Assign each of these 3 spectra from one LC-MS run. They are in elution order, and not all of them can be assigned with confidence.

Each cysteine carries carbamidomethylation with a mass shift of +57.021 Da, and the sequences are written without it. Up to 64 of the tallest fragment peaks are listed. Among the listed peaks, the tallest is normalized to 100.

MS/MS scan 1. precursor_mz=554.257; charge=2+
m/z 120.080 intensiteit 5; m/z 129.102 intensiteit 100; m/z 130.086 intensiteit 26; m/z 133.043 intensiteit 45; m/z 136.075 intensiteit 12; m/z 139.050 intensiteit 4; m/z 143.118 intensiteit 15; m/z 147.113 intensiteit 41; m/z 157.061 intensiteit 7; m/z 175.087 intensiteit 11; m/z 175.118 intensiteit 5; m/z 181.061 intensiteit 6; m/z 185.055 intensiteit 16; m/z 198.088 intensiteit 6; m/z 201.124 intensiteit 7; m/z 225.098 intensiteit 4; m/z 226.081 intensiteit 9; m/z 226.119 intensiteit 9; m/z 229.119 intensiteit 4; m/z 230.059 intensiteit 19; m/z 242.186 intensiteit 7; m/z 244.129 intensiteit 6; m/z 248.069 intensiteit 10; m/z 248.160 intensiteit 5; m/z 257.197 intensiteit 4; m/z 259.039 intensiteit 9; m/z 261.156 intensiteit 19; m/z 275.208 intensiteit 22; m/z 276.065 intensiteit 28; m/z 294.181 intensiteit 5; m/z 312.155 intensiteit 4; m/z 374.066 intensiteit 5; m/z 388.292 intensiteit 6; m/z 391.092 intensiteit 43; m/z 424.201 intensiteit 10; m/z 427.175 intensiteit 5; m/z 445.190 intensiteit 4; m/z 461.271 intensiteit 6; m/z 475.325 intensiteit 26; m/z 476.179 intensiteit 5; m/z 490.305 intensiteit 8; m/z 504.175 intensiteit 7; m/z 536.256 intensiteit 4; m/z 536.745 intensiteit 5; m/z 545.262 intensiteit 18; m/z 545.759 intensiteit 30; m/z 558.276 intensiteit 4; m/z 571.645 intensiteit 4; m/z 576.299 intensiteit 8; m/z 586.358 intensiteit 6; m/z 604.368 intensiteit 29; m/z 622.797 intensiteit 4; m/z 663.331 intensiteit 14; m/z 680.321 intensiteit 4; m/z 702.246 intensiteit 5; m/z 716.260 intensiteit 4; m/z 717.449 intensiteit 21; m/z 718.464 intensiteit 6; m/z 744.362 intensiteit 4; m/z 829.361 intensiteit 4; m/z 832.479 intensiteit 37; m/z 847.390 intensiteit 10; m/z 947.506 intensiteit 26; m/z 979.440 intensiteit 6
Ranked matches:
1. QNW[+15.9949]SDSINK	75%
Peak labels:
m/z 120.080 intensiteit 5 [?]; m/z 129.102 intensiteit 100 [y1-H2O]; m/z 130.086 intensiteit 26 [y1-NH3]; m/z 133.043 intensiteit 45 [?]; m/z 136.075 intensiteit 12 [?]; m/z 139.050 intensiteit 4 [?]; m/z 143.118 intensiteit 15 [?]; m/z 147.113 intensiteit 41 [y1]; m/z 157.061 intensiteit 7 [?]; m/z 175.087 intensiteit 11 [?]; m/z 175.118 intensiteit 5 [?]; m/z 181.061 intensiteit 6 [?]; m/z 185.055 intensiteit 16 [?]; m/z 198.088 intensiteit 6 [?]; m/z 201.124 intensiteit 7 [?]; m/z 225.098 intensiteit 4 [b2-H2O]; m/z 226.081 intensiteit 9 [b2-NH3]; m/z 226.119 intensiteit 9 [?]; m/z 229.119 intensiteit 4 [?]; m/z 230.059 intensiteit 19 [?]; m/z 242.186 intensiteit 7 [?]; m/z 244.129 intensiteit 6 [y2-NH3]; m/z 248.069 intensiteit 10 [?]; m/z 248.160 intensiteit 5 [?]; m/z 257.197 intensiteit 4 [?]; m/z 259.039 intensiteit 9 [?]; m/z 261.156 intensiteit 19 [y2]; m/z 275.208 intensiteit 22 [?]; m/z 276.065 intensiteit 28 [?]; m/z 294.181 intensiteit 5 [?]; m/z 312.155 intensiteit 4 [?]; m/z 374.066 intensiteit 5 [?]; m/z 388.292 intensiteit 6 [?]; m/z 391.092 intensiteit 43 [?]; m/z 424.201 intensiteit 10 [y7-H2O^2+]; m/z 427.175 intensiteit 5 [b3-H2O]; m/z 445.190 intensiteit 4 [b3]; m/z 461.271 intensiteit 6 [y4]; m/z 475.325 intensiteit 26 [?]; m/z 476.179 intensiteit 5 [?]; m/z 490.305 intensiteit 8 [?]; m/z 504.175 intensiteit 7 [?]; m/z 536.256 intensiteit 4 [?]; m/z 536.745 intensiteit 5 [?]; m/z 545.262 intensiteit 18 [?]; m/z 545.759 intensiteit 30 [?]; m/z 558.276 intensiteit 4 [?]; m/z 571.645 intensiteit 4 [?]; m/z 576.299 intensiteit 8 [y5]; m/z 586.358 intensiteit 6 [?]; m/z 604.368 intensiteit 29 [?]; m/z 622.797 intensiteit 4 [?]; m/z 663.331 intensiteit 14 [y6]; m/z 680.321 intensiteit 4 [?]; m/z 702.246 intensiteit 5 [?]; m/z 716.260 intensiteit 4 [b6-H2O]; m/z 717.449 intensiteit 21 [?]; m/z 718.464 intensiteit 6 [?]; m/z 744.362 intensiteit 4 [?]; m/z 829.361 intensiteit 4 [?]; m/z 832.479 intensiteit 37 [?]; m/z 847.390 intensiteit 10 [y7-H2O]; m/z 947.506 intensiteit 26 [?]; m/z 979.440 intensiteit 6 [y8]

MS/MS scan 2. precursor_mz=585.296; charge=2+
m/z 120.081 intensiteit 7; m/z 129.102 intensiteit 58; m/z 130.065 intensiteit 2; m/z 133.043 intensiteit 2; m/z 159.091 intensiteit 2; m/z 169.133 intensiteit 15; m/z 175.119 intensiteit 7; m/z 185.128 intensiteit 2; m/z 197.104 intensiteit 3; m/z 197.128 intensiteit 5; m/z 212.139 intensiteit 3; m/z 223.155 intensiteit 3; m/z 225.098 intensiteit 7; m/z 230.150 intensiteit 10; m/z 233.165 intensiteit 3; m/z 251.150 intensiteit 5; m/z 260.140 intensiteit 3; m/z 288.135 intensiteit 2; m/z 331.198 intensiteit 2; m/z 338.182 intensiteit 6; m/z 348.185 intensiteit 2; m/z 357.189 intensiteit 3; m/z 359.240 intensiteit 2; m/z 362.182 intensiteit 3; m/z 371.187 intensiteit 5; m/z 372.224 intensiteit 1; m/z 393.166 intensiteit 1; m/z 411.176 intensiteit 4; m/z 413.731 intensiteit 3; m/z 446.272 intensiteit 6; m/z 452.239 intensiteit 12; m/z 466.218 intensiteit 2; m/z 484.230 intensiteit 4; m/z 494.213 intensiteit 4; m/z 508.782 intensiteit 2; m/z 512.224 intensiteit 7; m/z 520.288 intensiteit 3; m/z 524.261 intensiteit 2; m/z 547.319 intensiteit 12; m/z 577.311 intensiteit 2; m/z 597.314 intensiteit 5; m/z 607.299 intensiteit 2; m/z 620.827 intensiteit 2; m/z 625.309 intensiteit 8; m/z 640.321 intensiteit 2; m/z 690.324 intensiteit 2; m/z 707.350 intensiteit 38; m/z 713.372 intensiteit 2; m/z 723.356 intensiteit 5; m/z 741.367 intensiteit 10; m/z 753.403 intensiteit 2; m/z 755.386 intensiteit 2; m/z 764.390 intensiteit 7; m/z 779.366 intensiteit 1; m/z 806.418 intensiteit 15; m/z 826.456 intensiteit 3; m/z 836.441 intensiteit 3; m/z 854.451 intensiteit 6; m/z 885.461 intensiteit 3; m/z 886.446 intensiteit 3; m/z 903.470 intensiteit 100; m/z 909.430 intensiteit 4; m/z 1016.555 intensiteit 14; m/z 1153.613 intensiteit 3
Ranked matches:
1. LFSSEAYGPAK	30%
Peak labels:
m/z 120.081 intensiteit 7 [immonium F]; m/z 129.102 intensiteit 58 [y1-H2O]; m/z 130.065 intensiteit 2 [?]; m/z 133.043 intensiteit 2 [?]; m/z 159.091 intensiteit 2 [?]; m/z 169.133 intensiteit 15 [?]; m/z 175.119 intensiteit 7 [?]; m/z 185.128 intensiteit 2 [?]; m/z 197.104 intensiteit 3 [?]; m/z 197.128 intensiteit 5 [?]; m/z 212.139 intensiteit 3 [?]; m/z 223.155 intensiteit 3 [?]; m/z 225.098 intensiteit 7 [?]; m/z 230.150 intensiteit 10 [?]; m/z 233.165 intensiteit 3 [a2]; m/z 251.150 intensiteit 5 [?]; m/z 260.140 intensiteit 3 [?]; m/z 288.135 intensiteit 2 [?]; m/z 331.198 intensiteit 2 [?]; m/z 338.182 intensiteit 6 [?]; m/z 348.185 intensiteit 2 [b3]; m/z 357.189 intensiteit 3 [?]; m/z 359.240 intensiteit 2 [?]; m/z 362.182 intensiteit 3 [?]; m/z 371.187 intensiteit 5 [?]; m/z 372.224 intensiteit 1 [y4]; m/z 393.166 intensiteit 1 [?]; m/z 411.176 intensiteit 4 [?]; m/z 413.731 intensiteit 3 [?]; m/z 446.272 intensiteit 6 [?]; m/z 452.239 intensiteit 12 [?]; m/z 466.218 intensiteit 2 [?]; m/z 484.230 intensiteit 4 [?]; m/z 494.213 intensiteit 4 [?]; m/z 508.782 intensiteit 2 [?]; m/z 512.224 intensiteit 7 [?]; m/z 520.288 intensiteit 3 [?]; m/z 524.261 intensiteit 2 [?]; m/z 547.319 intensiteit 12 [?]; m/z 577.311 intensiteit 2 [?]; m/z 597.314 intensiteit 5 [?]; m/z 607.299 intensiteit 2 [?]; m/z 620.827 intensiteit 2 [?]; m/z 625.309 intensiteit 8 [?]; m/z 640.321 intensiteit 2 [?]; m/z 690.324 intensiteit 2 [?]; m/z 707.350 intensiteit 38 [?]; m/z 713.372 intensiteit 2 [?]; m/z 723.356 intensiteit 5 [?]; m/z 741.367 intensiteit 10 [?]; m/z 753.403 intensiteit 2 [?]; m/z 755.386 intensiteit 2 [?]; m/z 764.390 intensiteit 7 [?]; m/z 779.366 intensiteit 1 [?]; m/z 806.418 intensiteit 15 [?]; m/z 826.456 intensiteit 3 [?]; m/z 836.441 intensiteit 3 [?]; m/z 854.451 intensiteit 6 [?]; m/z 885.461 intensiteit 3 [?]; m/z 886.446 intensiteit 3 [?]; m/z 903.470 intensiteit 100 [?]; m/z 909.430 intensiteit 4 [y9]; m/z 1016.555 intensiteit 14 [?]; m/z 1153.613 intensiteit 3 [?]

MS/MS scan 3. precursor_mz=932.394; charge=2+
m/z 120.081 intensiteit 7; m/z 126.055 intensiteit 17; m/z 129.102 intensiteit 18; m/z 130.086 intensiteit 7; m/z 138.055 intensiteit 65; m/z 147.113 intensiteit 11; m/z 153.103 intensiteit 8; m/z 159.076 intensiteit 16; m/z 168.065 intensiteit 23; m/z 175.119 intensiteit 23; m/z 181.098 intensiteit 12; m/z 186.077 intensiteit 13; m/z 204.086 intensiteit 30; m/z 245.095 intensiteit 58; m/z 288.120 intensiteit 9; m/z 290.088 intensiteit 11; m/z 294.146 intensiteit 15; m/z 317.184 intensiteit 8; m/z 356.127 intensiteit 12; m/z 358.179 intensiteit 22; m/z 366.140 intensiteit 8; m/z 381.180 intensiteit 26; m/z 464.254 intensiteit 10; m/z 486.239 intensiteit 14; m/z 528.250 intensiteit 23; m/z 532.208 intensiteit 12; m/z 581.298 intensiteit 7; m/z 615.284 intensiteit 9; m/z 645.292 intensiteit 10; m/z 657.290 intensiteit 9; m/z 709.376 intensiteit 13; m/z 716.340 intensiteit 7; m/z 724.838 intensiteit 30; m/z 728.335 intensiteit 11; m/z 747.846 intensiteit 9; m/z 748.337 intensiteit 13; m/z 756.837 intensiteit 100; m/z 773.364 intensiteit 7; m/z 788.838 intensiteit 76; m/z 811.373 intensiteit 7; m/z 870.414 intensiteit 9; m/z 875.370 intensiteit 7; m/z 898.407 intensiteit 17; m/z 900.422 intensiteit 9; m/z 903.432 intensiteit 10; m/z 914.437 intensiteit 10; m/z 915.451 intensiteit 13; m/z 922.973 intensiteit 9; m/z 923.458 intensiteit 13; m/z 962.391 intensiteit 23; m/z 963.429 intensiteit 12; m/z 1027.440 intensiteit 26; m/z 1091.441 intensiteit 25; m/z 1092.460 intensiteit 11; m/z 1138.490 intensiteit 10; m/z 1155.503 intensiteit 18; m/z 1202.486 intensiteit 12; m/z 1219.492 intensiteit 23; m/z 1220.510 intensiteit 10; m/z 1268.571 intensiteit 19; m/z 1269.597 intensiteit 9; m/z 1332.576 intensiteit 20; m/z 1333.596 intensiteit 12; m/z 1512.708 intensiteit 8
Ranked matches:
1. TGEPM[+15.9949]LQESMAEFSM[+31.9898]K	45%
2. TGEPM[+15.9949]LQESM[+31.9898]AEFSMK	40%
Peak labels, assuming the first:
m/z 120.081 intensiteit 7 [immonium F]; m/z 126.055 intensiteit 17 [?]; m/z 129.102 intensiteit 18 [y1-H2O]; m/z 130.086 intensiteit 7 [y1-NH3]; m/z 138.055 intensiteit 65 [?]; m/z 147.113 intensiteit 11 [y1]; m/z 153.103 intensiteit 8 [?]; m/z 159.076 intensiteit 16 [b2]; m/z 168.065 intensiteit 23 [?]; m/z 175.119 intensiteit 23 [?]; m/z 181.098 intensiteit 12 [?]; m/z 186.077 intensiteit 13 [?]; m/z 204.086 intensiteit 30 [?]; m/z 245.095 intensiteit 58 [?]; m/z 288.120 intensiteit 9 [b3]; m/z 290.088 intensiteit 11 [?]; m/z 294.146 intensiteit 15 [?]; m/z 317.184 intensiteit 8 [?]; m/z 356.127 intensiteit 12 [?]; m/z 358.179 intensiteit 22 [internal PM[+15.9949]L]; m/z 366.140 intensiteit 8 [?]; m/z 381.180 intensiteit 26 [?]; m/z 464.254 intensiteit 10 [?]; m/z 486.239 intensiteit 14 [internal PM[+15.9949]LQ]; m/z 528.250 intensiteit 23 [?]; m/z 532.208 intensiteit 12 [b5]; m/z 581.298 intensiteit 7 [b6-CH4SO]; m/z 615.284 intensiteit 9 [internal PM[+15.9949]LQE]; m/z 645.292 intensiteit 10 [b6]; m/z 657.290 intensiteit 9 [?]; m/z 709.376 intensiteit 13 [?]; m/z 716.340 intensiteit 7 [?]; m/z 724.838 intensiteit 30 [?]; m/z 728.335 intensiteit 11 [?]; m/z 747.846 intensiteit 9 [?]; m/z 748.337 intensiteit 13 [?]; m/z 756.837 intensiteit 100 [y13-CH4SO^2+]; m/z 773.364 intensiteit 7 [b7]; m/z 788.838 intensiteit 76 [y13^2+]; m/z 811.373 intensiteit 7 [?]; m/z 870.414 intensiteit 9 [?]; m/z 875.370 intensiteit 7 [y7]; m/z 898.407 intensiteit 17 [?]; m/z 900.422 intensiteit 9 [?]; m/z 903.432 intensiteit 10 [?]; m/z 914.437 intensiteit 10 [?]; m/z 915.451 intensiteit 13 [?]; m/z 922.973 intensiteit 9 [?]; m/z 923.458 intensiteit 13 [?]; m/z 962.391 intensiteit 23 [y8]; m/z 963.429 intensiteit 12 [?]; m/z 1027.440 intensiteit 26 [?]; m/z 1091.441 intensiteit 25 [y9]; m/z 1092.460 intensiteit 11 [?]; m/z 1138.490 intensiteit 10 [?]; m/z 1155.503 intensiteit 18 [?]; m/z 1202.486 intensiteit 12 [y10-NH3]; m/z 1219.492 intensiteit 23 [y10]; m/z 1220.510 intensiteit 10 [?]; m/z 1268.571 intensiteit 19 [?]; m/z 1269.597 intensiteit 9 [?]; m/z 1332.576 intensiteit 20 [y11]; m/z 1333.596 intensiteit 12 [?]; m/z 1512.708 intensiteit 8 [?]

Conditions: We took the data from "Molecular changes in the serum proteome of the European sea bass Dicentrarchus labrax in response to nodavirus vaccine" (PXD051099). This sample is of Dicentrarchus labrax origin. The study characterises the serum proteome of European sea bass by shotgun proteomics and compares serum from fish vaccinated against red-spotted grouper nervous necrosis nodavirus (RGNNV) with serum from unvaccinated fish. Experimental condition: material: blood serum. The peptides come from proteins digested with trypsin. Run on Orbitrap Exploris 480.